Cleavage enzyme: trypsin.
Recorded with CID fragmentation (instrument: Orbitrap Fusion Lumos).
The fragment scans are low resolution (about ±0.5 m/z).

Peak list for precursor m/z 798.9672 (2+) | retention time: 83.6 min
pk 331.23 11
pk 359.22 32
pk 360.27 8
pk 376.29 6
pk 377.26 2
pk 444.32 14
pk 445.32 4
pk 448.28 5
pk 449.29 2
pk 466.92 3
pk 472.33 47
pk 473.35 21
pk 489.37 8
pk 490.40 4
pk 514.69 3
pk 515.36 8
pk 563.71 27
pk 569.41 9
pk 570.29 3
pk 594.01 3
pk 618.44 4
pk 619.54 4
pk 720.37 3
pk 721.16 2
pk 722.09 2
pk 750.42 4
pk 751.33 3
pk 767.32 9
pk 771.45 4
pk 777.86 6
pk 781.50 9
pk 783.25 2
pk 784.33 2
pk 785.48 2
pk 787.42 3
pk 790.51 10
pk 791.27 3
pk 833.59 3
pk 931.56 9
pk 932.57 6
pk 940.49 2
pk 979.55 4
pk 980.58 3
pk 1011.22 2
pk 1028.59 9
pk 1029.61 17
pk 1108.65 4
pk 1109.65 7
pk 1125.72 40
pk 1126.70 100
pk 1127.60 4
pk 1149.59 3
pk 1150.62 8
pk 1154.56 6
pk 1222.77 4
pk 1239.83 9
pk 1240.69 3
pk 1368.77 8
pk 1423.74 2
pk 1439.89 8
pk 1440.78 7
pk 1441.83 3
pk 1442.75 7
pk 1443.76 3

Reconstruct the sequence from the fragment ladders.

A precursor at m/z 798.9672 with charge 2+ means a neutral mass of 1595.920 Da.

y series | from C-terminus | start H2O + H+ (19.018):
y1 376.29: +357.27 = K(+229.16)
y2 489.37: +113.08 = L/I
y3 618.44: +129.07 = E
y 931.56: +313.12 = a stretch of undetermined residues
y 1028.59: +97.03 = P
y 1125.72: +97.13 = P
From the last y ion up to MH+: 471.21 = a gap that could be E + L/I, or N + Q, after taking off the terminal +229.16

The b series is read from the N-terminus and starts from a proton (1.007):
b1 359.22: +358.21 = E with the terminal +229.16
b2 472.33: +113.11 = L/I
b3 569.41: +97.08 = P
b 979.55: +410.14 = a stretch of undetermined residues
Last b ion to MH+ minus water: 599.37 = a stretch of undetermined residues

Partial sequence: (tmt)-ELPP[313.12 Da]ELK(tmt). I and L are not distinguished.

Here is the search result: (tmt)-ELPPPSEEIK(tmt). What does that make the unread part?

Gap 313.12 -> PSE (313.127)
Whole peptide: calculated 1595.918 Da, measured 1595.920.

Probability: 0.99
Peak labels:
  376.29 y1
  489.37 y2
  618.44 y3
  931.56 y6
  1028.59 y7
  1125.72 y8
  563.71 y8^2
  359.22 b1
  472.33 b2
  569.41 b3
  979.55 b7
  331.23 a1
  444.32 a2
  360.27 b1 13C
  473.35 b2 13C
  570.29 b3 13C
  932.57 y6 13C
  980.58 b7 13C